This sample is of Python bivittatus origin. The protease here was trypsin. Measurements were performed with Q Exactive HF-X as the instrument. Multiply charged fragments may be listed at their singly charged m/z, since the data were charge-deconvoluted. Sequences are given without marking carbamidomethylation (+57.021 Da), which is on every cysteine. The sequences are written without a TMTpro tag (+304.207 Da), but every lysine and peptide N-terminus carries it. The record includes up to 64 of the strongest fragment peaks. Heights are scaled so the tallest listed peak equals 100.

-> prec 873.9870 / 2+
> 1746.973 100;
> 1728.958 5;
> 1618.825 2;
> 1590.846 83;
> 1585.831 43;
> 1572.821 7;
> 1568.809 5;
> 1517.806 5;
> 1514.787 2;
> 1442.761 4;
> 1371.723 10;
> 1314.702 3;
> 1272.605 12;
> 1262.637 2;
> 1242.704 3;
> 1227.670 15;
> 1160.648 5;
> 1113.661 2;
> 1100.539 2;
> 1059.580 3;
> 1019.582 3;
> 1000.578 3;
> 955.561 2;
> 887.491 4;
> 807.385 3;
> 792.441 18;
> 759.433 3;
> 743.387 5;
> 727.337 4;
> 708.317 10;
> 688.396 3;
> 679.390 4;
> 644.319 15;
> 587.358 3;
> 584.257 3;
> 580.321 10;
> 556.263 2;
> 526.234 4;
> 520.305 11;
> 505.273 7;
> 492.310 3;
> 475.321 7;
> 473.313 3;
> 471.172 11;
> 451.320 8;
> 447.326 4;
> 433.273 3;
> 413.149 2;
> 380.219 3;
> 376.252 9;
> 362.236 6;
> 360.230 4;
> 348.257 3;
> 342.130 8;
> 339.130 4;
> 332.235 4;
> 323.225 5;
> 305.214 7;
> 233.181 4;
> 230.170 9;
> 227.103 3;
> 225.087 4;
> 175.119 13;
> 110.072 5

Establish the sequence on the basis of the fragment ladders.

Taking the precursor at m/z 873.9870 with its charge of 2+, we get a neutral mass of 1745.959 Da.

The y ladder begins at 19.018 (water plus a proton) and is read from the C-terminus:
y1 175.119: +156.101 = R
y 505.273: +330.154 = an unread stretch
y 1059.580: +554.307 = an unread stretch
y 1227.670: +168.090 = a gap (could be A + P, in either order)
y 1314.702: +87.032 = S
y 1371.723: +57.021 = G
The last y ion falls 375.24 short of MH+, which corresponds to A with the terminal +304.21

b series, N-terminal end first, starting from the mass of a proton (1.007):
b1 376.252: +375.245 = A with the terminal +304.21
b2 433.273: +57.021 = G
b3 520.305: +87.032 = S
b5 688.396: +168.091 = a gap (could be A + P, in either order)
b6 759.433: +71.037 = A
b7 887.491: +128.058 = Q
b8 1000.578: +113.087 = L/I
b9 1113.661: +113.083 = L/I
b10 1242.704: +129.043 = E

Combined: AGS<168.091>AQLLE<330.154>R. These steps give only the mass of each gap. Each L may be isoleucine.

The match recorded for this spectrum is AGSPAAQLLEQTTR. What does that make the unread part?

PA weighs 168.090, for the gap of 168.091.
QTT weighs 330.154, for the gap of 330.154.
Calculated mass 1745.960 Da; observed 1745.959 Da.

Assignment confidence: high, 99%
Fragment matches: 175.119 is y1+; 305.214 is tag ion; 348.257 is a1+; 376.252 is b1+; 433.273 is b2+; 492.310 is a3+; 505.273 is y4+; 520.305 is b3+; 688.396 is b5+; 759.433 is b6+; 887.491 is b7+; 1000.578 is b8+; 1059.580 is y9+; 1113.661 is b9+; 1227.670 is y11+; 1242.704 is b10+; 1314.702 is y12+; 1371.723 is y13+; 1746.973 is parent+